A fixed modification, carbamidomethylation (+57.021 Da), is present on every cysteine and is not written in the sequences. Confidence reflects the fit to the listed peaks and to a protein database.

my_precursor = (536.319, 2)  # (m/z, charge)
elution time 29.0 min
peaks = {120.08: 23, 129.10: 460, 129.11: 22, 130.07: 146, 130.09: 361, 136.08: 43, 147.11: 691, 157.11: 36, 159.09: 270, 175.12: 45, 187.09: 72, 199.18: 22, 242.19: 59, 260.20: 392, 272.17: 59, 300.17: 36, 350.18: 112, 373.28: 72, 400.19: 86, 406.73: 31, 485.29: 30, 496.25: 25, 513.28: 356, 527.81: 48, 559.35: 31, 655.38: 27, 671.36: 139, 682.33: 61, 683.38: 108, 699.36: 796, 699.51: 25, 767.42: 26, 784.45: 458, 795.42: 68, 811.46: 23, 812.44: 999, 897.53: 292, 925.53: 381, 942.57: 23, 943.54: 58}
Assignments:
147.11 → y(1) +K
260.20 → y(2) +L
373.28 → y(3) +L
400.19 → b(3) +RNE
513.28 → b(4) +I
699.36 → b(5) +W
350.18 → b(5)^2+
812.44 → b(6) +L
406.73 → b(6)^2+
925.53 → b(7) +L
129.10 → y(1)-18
130.09 → y(1)-17
242.19 → y(2)-18
496.25 → b(4)-17
682.33 → b(5)-17
795.42 → b(6)-17
129.11 → a(1)
485.29 → a(4)
671.36 → a(5)
784.45 → a(6)
897.53 → a(7)
527.81 → prec-17^2+
272.17 → internal-IW-28
300.17 → internal-IW
159.09 → imm. W
Best candidate: RNEIWLLK
Confidence: very strong
Formula: C50H82N14O12
Backbone bonds with an ion: 5 of 7
From protein: Heme-binding protein 1 (HEBP1, Q9NRV9)
Stretches of unproven order: R1-E3

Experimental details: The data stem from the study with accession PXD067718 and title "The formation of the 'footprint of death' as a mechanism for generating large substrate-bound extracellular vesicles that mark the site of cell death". Biological source: Homo sapiens. Experimental condition: strain: A431; treatment: BH3-mimetic cocktail (ABT-737 plus S63845); dose: 2.5 µM ABT-737, 0.5 µM S63845. Digestion of the proteins employed trypsin. Which instrument and fragmentation? Orbitrap Eclipse and HCD.